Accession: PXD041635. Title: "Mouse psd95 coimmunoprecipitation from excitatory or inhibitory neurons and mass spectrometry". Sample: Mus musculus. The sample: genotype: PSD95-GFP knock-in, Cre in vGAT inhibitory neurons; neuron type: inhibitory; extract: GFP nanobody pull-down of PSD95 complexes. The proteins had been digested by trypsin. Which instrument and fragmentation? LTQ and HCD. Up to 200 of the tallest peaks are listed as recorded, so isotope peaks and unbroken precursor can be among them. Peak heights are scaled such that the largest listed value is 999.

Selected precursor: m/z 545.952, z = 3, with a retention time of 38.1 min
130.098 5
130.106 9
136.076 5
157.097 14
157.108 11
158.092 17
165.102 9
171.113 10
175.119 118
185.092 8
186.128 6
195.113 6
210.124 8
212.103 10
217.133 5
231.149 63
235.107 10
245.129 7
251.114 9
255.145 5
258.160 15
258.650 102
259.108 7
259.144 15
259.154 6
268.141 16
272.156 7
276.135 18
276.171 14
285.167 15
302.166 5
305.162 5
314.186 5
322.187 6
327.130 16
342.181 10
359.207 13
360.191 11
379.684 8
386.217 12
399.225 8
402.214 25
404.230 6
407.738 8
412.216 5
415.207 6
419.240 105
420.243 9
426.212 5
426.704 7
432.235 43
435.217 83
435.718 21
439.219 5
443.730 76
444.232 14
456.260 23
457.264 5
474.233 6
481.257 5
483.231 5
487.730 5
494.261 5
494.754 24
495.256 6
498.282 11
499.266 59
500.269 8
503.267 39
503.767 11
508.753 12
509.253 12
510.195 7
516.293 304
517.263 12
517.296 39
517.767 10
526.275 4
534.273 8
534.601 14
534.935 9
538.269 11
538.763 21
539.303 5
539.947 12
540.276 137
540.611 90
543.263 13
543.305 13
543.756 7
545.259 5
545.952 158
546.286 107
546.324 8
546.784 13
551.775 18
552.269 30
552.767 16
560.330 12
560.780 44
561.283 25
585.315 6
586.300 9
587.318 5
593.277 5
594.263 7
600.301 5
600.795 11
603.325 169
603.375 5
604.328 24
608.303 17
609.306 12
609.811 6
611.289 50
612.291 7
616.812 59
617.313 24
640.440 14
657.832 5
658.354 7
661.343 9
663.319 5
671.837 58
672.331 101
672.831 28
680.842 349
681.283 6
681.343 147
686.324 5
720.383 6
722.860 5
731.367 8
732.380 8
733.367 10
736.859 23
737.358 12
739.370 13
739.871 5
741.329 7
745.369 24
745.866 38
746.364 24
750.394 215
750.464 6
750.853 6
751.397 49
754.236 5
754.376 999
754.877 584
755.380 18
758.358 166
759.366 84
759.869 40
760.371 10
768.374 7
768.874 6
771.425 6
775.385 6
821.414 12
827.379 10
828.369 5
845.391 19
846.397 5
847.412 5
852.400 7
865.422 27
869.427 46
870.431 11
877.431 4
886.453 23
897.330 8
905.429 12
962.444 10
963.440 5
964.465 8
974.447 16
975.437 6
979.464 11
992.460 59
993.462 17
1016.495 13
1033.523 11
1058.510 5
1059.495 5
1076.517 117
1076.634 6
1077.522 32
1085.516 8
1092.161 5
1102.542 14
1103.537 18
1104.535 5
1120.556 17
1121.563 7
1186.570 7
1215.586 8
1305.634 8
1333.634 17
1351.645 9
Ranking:
  KFQRPNDFSPPFR, very high
Modifications: none
Formula: C76H110N22O19
Monoisotopic mass: 1634.8318 Da
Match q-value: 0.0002
Protein match: Glutamate receptor ionotropic, NMDA 2B (Grin2b, Q01097)
Species: Mus musculus
Precursor neutral mass: 1634.834 Da
Matched peaks: y1 175.119 | y2 322.187 | y3 419.240 | y3²⁺ 210.124 | y4 516.293 | y4²⁺ 258.650 | y5 603.325 | y5²⁺ 302.166 | y6 750.394 | y7 865.422 | y8 979.464 | y9 1076.517 | y9²⁺ 538.763 | y10²⁺ 616.812 | y11²⁺ 680.842 | y12²⁺ 754.376 | b2 276.171 | b3 404.230 | b4 560.330 | b6 771.425 | b6²⁺ 386.217 | b7 886.453 | b7²⁺ 443.730 | b8 1033.523 | b8²⁺ 517.263 | b9 1120.556 | b9²⁺ 560.780 | b11²⁺ 657.832 | b12²⁺ 731.367 | y1-H2O 157.108 | y1-NH3 158.092 | y2-NH3 305.162 | y3-NH3 402.214 | y4-H2O 498.282 | y4-NH3 499.266 | y5-H2O 585.315 | y5-NH3 586.300 | y6-H2O 732.380 | y6-NH3 733.367 | y7-H2O 847.412 | y8-NH3 962.444 | y9-H2O 1058.510 | y9-NH3 1059.495 | y10-NH3 1215.586 | y10-NH3²⁺ 608.303 | y11-H2O²⁺ 671.837 | y11-NH3²⁺ 672.331 | y12-H2O²⁺ 745.369 | y12-NH3²⁺ 745.866 | b2-H2O 258.160 | b2-NH3 259.144 | b4-NH3 543.305 | b4-NH3²⁺ 272.156 | b7-NH3 869.427 | b7-NH3²⁺ 435.217 | b8-NH3 1016.495 | b8-NH3²⁺ 508.753 | b9-H2O 1102.542 | b9-NH3 1103.537 | b9-H2O²⁺ 551.775 | b9-NH3²⁺ 552.269 | b10-H2O²⁺ 600.301 | b10-NH3²⁺ 600.795 | b12-NH3²⁺ 722.860 | p-H2O³⁺ 539.947 | p-NH3³⁺ 540.276 | p³⁺ 545.952 | int SP-CO 157.097 | int SP 185.092 | int PP 195.113 | int PN 212.103 | int PF-CO 217.133 | int FS 235.107 | int PF 245.129 | int FQ 276.135 | int QR 285.167 | int PND 327.130 | int PPF 342.181 | int FQR 432.235 | int RPND 483.231 | y4²⁺+i 259.154 | y3+i 420.243 | b7-NH3²⁺+i 435.718 | b7²⁺+i 444.232 | y4-NH3+i 500.269 | b8-NH3²⁺+i 509.253 | y4+i 517.296 | b8²⁺+i 517.767 | p-NH3³⁺+i 540.611 | p³⁺+i 546.286 | b9-NH3²⁺+i 552.767 | b9²⁺+i 561.283 | y5+i 604.328 | y10²⁺+i 617.313 | y11-NH3²⁺+i 672.831 | y11²⁺+i 681.343 | y12-NH3²⁺+i 746.364 | y6+i 751.397 | y12²⁺+i 754.877 | y12²⁺+2i 755.380 | b7-NH3+i 870.431 | y8-NH3+i 963.440 | y9+i 1077.522 | b9-NH3+i 1104.535 | b9+i 1121.563